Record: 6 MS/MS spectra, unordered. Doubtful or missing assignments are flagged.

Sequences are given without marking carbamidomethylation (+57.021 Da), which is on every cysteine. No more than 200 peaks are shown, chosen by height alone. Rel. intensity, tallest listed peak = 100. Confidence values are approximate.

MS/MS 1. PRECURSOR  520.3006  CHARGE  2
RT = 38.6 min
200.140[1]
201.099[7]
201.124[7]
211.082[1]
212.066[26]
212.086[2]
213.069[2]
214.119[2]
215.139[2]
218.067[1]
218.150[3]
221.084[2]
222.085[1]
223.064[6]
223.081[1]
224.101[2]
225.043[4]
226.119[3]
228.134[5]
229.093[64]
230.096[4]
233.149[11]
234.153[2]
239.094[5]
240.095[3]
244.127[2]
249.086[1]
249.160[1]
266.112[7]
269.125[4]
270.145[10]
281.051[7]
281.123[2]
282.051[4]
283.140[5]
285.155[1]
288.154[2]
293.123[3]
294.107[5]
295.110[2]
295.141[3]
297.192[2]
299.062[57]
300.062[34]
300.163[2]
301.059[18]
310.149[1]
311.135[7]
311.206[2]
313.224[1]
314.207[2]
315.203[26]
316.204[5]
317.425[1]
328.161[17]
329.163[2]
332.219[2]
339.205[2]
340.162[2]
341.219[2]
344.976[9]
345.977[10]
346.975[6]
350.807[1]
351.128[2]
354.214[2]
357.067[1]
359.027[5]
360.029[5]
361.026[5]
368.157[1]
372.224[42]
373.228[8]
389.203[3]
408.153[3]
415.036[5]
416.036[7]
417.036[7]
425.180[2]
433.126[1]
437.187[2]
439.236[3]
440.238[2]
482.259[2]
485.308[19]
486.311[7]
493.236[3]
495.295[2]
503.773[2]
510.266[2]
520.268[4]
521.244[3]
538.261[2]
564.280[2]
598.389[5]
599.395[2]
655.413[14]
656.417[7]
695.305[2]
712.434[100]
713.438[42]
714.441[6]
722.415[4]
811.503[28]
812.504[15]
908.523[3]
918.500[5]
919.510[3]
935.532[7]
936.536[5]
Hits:
1. NNVGGLLGPAK (confidence 0.99)
PTMs: none
Backbone bonds with an ion: 8 of 10
Observed mass: 1038.587 Da
Identified fragments: 712.434 -> y8; 229.093 -> b2; 372.224 -> y4; 713.438 -> y8 isotope; 811.503 -> y9; 212.066 -> b2-NH3; 315.203 -> y3; 485.308 -> y5; 328.161 -> b3; 812.504 -> y9 isotope; 655.413 -> y7; 373.228 -> y4 isotope; 201.099 -> a2; 311.135 -> b3-NH3; 201.124 -> y2-NH3; 656.417 -> y7 isotope; 486.311 -> y5 isotope; 714.441 -> y8 2nd isotope; 598.389 -> y6; 228.134 -> int(GGL); 316.204 -> y3 isotope; 230.096 -> b2 isotope; 218.150 -> y2; 226.119 -> int(GPA); 908.523 -> y10-NH3; 538.261 -> b6-NH3; 214.119 -> int(NV); 297.192 -> y3-H2O; 354.214 -> y4-H2O; 599.395 -> y6 isotope; 425.180 -> b5-NH3; 329.163 -> b3 isotope; 300.163 -> a3; 339.205 -> int(LGPA); 341.219 -> int(GGLL); 213.069 -> b2-NH3 isotope; 310.149 -> b3-H2O; 368.157 -> b4-NH3; 211.082 -> b2-H2O; 200.140 -> y2-H2O

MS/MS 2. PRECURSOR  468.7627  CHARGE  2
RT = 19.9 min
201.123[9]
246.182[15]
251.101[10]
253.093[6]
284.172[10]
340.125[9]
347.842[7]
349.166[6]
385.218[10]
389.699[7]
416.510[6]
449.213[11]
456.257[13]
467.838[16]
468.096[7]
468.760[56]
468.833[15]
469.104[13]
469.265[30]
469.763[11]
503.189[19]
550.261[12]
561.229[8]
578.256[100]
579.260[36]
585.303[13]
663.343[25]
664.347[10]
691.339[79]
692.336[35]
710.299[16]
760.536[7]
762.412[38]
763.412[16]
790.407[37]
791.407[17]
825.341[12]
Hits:
1. RYEEIVK (confidence 0.65)
2. other (confidence 0.35)
Observed mass: 935.511 Da
Identified fragments: 578.256 -> b4; 691.339 -> b5; 468.760 -> p^2+; 762.412 -> a6; 790.407 -> b6; 579.260 -> b4 isotope; 692.336 -> b5 isotope; 469.265 -> p^2+ isotope; 663.343 -> a5; 791.407 -> b6 isotope; 763.412 -> a6 isotope; 246.182 -> y2; 550.261 -> a4; 449.213 -> b3; 469.763 -> p^2+ 2nd isotope; 664.347 -> a5 isotope; 561.229 -> b4-NH3

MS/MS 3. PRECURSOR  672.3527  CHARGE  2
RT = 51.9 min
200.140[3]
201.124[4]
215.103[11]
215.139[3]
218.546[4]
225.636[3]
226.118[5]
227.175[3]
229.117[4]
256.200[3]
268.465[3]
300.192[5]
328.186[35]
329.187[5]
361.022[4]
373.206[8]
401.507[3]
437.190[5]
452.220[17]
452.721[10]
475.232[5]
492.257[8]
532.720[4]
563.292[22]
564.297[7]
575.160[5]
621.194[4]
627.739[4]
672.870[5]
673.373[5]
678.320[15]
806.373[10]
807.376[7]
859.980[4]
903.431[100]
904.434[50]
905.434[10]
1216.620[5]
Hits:
1. VDLLPQDAPGYR (confidence 0.99)
PTMs: none
Backbone bonds with an ion: 7 of 11
Observed mass: 1342.691 Da
Identified fragments: 903.431 -> y8; 904.434 -> y8 isotope; 328.186 -> b3; 563.292 -> y5; 452.220 -> y8^2+; 678.320 -> y6; 215.103 -> b2; 806.373 -> y7; 905.434 -> y8 2nd isotope; 452.721 -> y8^2+ isotope; 492.257 -> y4; 564.297 -> y5 isotope; 807.376 -> y7 isotope; 300.192 -> a3; 226.118 -> int(PQ); 329.187 -> b3 isotope; 475.232 -> y4-NH3; 229.117 -> int(DL); 201.124 -> int(DL-CO); 227.175 -> int(LL)

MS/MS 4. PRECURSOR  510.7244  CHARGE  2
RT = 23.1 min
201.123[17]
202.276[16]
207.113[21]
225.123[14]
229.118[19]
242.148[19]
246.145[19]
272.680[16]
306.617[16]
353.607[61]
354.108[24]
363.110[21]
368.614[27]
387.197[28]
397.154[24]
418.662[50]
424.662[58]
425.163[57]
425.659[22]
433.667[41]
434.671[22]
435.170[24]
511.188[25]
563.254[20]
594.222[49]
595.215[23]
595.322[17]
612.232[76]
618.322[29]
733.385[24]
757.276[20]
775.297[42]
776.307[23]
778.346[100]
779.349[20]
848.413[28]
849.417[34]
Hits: not identified
Observed mass: 1019.434 Da

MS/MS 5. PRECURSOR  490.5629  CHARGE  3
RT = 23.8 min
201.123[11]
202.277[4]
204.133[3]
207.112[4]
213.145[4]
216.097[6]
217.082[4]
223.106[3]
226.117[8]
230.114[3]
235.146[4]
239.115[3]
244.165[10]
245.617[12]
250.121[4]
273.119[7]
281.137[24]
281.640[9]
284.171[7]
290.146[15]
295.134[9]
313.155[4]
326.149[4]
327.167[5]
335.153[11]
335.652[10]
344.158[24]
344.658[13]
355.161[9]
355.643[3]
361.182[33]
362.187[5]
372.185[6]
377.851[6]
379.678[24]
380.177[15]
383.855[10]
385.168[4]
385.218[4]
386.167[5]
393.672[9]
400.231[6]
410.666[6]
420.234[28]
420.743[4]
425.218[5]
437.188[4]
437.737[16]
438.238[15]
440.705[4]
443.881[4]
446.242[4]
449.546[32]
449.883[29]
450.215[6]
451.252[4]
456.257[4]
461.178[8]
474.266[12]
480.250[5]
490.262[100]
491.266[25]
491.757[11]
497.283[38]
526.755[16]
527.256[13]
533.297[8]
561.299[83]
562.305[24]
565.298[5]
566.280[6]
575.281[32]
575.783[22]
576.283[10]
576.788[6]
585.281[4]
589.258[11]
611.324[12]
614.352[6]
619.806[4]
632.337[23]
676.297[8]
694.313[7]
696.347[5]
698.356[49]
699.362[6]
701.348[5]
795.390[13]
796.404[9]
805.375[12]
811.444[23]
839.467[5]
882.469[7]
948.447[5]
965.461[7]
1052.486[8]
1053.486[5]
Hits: unidentified
Observed mass: 1468.667 Da

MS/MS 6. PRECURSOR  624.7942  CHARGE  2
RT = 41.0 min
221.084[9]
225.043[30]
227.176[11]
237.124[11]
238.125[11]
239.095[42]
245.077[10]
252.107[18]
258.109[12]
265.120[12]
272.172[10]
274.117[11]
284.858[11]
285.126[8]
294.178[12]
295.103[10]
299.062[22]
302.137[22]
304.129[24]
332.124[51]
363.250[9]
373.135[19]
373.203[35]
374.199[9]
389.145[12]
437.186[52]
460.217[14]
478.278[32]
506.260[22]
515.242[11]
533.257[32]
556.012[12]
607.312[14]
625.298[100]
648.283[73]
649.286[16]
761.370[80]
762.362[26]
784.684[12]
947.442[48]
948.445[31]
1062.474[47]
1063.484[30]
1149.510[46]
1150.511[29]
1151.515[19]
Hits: unidentified
Observed mass: 1247.574 Da

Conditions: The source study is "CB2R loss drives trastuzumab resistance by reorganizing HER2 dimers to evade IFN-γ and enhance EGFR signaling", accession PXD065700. Organism: Homo sapiens. Protease for the digest: trypsin. The measurements used Q Exactive as the mass spectrometer and HCD for fragmentation.